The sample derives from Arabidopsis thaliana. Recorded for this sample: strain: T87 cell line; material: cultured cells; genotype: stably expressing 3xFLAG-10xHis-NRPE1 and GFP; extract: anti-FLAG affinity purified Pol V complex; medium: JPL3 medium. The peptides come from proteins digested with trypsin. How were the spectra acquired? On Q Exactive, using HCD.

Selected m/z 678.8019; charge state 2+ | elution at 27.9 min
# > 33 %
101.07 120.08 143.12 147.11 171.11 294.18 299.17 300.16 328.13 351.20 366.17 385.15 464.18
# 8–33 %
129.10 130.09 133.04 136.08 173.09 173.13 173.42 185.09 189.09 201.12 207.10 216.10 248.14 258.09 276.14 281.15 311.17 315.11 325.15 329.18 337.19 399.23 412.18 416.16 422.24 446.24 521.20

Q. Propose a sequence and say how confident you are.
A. GIQFMTSAGPC(cam)TS
Certainty: very strong, 99%
Also possible: none found

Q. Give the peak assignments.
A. imm Q at 101.07; imm F at 120.08; imm C(cam) at 133.04; a2 at 143.12; b2 at 171.11; y2-H2O at 189.09; y2 at 207.10; internal SAG at 216.10; b3 at 299.17; internal GPC(cam) at 315.11; internal GPC(cam)T at 416.16; b4 at 446.24; y4 at 464.18; y5 at 521.20

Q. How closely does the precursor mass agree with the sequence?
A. The m/z calculates to 678.7998, so the error is +3.1 ppm.

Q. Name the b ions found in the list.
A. b2, b3 and b4.